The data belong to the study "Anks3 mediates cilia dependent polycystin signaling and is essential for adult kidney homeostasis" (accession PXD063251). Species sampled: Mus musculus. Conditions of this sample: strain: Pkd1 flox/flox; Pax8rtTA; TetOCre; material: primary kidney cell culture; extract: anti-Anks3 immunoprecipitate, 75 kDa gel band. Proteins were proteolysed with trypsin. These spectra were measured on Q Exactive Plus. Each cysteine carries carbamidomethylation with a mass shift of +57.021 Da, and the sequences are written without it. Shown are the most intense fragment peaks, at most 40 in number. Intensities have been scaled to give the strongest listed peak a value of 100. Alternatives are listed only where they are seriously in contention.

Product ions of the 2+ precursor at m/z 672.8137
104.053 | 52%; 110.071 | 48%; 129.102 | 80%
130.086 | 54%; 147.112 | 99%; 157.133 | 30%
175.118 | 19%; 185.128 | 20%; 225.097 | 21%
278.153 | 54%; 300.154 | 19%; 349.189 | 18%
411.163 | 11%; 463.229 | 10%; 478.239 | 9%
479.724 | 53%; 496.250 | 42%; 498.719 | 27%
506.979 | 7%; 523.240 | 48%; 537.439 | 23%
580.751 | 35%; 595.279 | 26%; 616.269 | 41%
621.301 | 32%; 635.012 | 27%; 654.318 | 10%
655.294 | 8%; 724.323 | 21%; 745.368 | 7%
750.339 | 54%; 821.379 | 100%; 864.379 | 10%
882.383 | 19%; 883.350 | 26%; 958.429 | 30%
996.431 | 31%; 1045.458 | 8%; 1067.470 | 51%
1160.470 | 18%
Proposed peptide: LADSHAESANAMK 99%
Formula: C54H89N17O21S; Precursor mass error: -0.8 ppm; Explained intensity: 85%; Cleavages seen: 11 of 12; From protein: Laminin subunit gamma-2 (Lamc2, G5E874); Position in protein: 767-779; Order taken from the database: S8-A9
Marked peaks: 147.112: y1; 278.153: y2; 349.189: y3; 463.229: y4; 621.301: y6; 750.339: y7; 821.379: y8; 958.429: y9; 479.724: y9 2+; 1045.458: y10; 523.240: y10 2+; 580.751: y11 2+; 616.269: y12 2+; 185.128: b2; 300.154: b3; 595.279: b6; 724.323: b7; 882.383: b9; 996.431: b10; 498.719: b10 2+; 1067.470: b11; 129.102: y1-H2O; 130.086: y1-NH3; 864.379: b9-H2O; 157.133: a2; 225.097: int SH; 411.163: int ADSH; 104.053: immonium M; 110.071: immonium H